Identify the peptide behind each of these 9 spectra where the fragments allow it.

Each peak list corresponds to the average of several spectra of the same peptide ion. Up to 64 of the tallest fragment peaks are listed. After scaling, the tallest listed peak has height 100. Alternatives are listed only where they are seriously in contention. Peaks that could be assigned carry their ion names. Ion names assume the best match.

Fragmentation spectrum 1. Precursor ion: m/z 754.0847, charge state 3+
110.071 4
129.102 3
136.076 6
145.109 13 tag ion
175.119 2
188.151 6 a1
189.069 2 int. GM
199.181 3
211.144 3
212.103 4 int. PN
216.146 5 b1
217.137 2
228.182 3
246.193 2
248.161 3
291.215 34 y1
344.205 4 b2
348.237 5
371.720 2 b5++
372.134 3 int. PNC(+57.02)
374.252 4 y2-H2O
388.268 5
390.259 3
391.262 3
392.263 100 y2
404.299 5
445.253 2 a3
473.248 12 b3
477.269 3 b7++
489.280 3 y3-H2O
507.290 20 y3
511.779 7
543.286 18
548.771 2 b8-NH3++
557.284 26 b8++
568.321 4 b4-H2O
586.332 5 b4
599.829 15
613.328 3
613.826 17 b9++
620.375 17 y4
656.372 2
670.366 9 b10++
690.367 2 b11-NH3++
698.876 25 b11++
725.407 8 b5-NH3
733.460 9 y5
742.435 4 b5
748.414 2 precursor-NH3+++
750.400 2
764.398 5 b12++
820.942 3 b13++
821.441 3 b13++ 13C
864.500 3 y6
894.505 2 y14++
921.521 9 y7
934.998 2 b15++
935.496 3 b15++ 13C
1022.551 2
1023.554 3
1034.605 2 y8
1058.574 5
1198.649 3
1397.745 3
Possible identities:
* (+144.10)-AQELRPNC(+57.02)LLGMLLDTK(+144.10): 0.99

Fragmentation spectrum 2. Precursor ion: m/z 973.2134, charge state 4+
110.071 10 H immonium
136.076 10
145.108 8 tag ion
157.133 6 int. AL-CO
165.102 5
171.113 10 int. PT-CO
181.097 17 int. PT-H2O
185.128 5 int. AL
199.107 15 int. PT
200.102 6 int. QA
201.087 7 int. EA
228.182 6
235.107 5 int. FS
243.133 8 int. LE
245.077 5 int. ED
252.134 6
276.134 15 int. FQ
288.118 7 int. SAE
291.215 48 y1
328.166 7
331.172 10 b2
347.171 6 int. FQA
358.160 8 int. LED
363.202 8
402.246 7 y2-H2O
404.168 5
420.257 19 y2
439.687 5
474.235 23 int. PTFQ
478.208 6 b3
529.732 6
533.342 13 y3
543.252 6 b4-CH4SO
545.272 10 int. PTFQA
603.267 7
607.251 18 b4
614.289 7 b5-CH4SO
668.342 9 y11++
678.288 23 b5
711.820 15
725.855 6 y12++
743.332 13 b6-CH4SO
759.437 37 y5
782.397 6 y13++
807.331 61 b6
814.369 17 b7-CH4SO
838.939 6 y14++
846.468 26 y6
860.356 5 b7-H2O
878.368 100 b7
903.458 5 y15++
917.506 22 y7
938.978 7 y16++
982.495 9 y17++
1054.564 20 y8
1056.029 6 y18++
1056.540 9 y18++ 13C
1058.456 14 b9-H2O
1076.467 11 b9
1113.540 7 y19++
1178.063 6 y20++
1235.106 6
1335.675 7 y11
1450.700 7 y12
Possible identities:
* (+144.10)-ADM(+15.99)EAEAPTFQALEDFSAELIDSGHHASPEIEK(+144.10): 0.99

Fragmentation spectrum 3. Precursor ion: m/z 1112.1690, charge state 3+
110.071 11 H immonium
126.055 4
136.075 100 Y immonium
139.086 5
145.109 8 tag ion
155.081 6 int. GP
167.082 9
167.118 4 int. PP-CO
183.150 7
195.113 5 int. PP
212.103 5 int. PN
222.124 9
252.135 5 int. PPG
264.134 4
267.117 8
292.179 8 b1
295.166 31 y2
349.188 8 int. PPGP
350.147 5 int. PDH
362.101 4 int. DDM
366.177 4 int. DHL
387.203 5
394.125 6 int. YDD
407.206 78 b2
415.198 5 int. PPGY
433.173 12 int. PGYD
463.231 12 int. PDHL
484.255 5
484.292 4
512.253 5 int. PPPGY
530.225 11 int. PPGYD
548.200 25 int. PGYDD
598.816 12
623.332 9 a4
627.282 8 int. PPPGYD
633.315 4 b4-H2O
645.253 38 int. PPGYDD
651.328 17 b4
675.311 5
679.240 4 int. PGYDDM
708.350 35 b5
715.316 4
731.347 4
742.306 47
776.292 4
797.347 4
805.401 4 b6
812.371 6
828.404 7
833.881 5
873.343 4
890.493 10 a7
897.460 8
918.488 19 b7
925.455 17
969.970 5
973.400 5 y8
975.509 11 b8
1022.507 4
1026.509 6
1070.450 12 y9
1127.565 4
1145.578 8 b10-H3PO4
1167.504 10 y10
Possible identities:
* (+144.10)-FDPFGPIGTS(+79.97)PPGPNPDHLPPPGYDDMYL: 0.80
* (+144.10)-FDPFGPIGT(+79.97)SPPGPNPDHLPPPGYDDMYL: 0.10

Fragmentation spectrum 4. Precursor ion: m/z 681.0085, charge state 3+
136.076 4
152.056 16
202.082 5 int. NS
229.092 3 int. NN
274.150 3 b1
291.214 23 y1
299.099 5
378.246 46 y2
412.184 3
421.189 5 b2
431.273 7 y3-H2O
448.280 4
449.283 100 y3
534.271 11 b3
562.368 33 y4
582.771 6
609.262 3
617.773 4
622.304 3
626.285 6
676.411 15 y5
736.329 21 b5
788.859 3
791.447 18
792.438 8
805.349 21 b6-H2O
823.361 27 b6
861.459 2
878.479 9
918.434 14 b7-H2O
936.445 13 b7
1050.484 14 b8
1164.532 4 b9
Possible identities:
* (+144.10)-EM(+15.99)LSDSLNNSNNIASK(+144.10): 0.99

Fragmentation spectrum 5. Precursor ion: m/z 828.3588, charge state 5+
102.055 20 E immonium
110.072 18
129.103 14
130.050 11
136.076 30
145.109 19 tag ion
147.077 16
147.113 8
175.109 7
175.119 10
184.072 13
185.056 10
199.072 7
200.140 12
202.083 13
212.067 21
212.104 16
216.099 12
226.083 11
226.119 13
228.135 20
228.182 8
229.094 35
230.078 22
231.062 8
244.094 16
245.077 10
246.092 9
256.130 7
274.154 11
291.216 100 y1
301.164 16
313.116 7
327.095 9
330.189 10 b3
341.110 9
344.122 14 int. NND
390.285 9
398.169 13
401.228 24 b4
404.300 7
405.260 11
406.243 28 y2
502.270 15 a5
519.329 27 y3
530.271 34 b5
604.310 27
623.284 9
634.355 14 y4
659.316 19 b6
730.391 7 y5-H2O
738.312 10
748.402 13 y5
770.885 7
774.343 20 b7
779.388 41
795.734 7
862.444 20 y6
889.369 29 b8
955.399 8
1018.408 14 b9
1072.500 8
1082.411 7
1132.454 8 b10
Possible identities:
* (+144.10)-GAGAEEDDENNSNLDNTNNENNINMNNDVNNDLDK(+144.10): 0.90

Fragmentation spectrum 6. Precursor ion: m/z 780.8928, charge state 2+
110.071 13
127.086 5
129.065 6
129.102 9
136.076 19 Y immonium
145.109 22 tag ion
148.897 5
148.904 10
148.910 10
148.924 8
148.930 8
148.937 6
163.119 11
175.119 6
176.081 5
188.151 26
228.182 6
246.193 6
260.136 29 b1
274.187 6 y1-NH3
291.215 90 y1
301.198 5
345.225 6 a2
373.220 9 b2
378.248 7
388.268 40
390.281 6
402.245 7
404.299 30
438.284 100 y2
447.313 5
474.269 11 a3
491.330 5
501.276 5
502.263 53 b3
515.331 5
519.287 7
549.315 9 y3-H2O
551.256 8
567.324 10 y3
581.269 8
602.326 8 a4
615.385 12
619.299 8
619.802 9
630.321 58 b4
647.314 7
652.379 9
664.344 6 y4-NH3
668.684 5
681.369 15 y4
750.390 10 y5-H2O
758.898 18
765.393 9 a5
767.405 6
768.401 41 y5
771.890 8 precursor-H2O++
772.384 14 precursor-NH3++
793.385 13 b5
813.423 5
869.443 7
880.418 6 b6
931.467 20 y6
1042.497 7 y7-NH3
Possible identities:
* (+144.10)-DIEQYSNEFK(+144.10): 0.99

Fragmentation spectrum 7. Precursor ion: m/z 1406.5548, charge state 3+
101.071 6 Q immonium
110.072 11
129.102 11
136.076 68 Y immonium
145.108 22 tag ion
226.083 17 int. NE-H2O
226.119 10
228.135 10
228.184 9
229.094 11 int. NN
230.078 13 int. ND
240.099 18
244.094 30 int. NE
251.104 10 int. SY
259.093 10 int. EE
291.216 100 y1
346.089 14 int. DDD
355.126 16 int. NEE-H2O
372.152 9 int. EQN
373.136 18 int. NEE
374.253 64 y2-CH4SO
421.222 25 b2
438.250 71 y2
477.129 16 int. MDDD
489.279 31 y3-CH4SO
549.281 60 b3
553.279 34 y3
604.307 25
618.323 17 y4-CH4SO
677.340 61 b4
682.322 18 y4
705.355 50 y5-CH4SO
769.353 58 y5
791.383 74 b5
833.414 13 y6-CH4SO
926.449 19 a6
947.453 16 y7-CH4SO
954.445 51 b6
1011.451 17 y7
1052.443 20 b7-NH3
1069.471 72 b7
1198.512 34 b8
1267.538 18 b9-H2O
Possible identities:
* (+144.10)-FEQQNYDESYMDDDYEQNEEFNDNNQSEDM(+15.99)K(+144.10): 0.90

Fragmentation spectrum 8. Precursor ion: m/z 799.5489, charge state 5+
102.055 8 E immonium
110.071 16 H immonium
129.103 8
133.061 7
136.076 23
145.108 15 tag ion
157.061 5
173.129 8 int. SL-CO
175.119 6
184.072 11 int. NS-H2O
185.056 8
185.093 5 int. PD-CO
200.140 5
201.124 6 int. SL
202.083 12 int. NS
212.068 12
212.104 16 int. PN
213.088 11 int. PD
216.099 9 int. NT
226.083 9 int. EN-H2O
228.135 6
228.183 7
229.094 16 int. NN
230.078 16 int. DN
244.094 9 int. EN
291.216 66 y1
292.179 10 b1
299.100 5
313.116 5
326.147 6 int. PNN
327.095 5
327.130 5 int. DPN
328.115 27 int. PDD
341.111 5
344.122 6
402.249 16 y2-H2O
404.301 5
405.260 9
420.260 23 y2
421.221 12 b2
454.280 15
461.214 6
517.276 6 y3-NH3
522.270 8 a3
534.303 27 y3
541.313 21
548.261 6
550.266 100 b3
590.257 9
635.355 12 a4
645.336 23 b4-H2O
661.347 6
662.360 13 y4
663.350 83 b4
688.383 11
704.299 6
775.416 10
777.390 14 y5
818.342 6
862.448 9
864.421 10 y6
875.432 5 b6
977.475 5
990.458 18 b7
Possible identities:
* (+144.10)-FEEIPDDPNNSLDNTENSEHMNTNNNSDQNEK(+144.10): 0.90

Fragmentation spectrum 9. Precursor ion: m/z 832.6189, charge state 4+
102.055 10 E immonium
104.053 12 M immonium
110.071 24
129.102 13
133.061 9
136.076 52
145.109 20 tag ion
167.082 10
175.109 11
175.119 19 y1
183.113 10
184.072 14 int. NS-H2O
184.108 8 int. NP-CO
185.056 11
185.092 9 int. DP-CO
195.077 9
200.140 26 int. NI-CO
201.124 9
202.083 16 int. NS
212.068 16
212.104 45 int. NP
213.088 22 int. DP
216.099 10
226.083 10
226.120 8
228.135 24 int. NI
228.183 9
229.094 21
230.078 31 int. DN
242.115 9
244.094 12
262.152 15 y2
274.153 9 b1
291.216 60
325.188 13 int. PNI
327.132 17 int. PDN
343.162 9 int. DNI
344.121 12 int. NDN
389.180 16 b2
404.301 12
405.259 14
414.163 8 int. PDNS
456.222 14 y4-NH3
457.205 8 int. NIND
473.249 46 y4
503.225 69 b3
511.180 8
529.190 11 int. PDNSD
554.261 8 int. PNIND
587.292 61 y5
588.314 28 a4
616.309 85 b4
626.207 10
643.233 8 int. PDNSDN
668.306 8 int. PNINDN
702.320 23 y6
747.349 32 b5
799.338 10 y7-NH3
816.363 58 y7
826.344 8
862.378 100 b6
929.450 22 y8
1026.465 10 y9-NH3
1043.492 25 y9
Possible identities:
* (+144.10)-EDNIMDPDNSDNPNINDNLNINDNPNSR: 0.99

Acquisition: The sample was taken from Plasmodium falciparum. Fragmentation mode: HCD.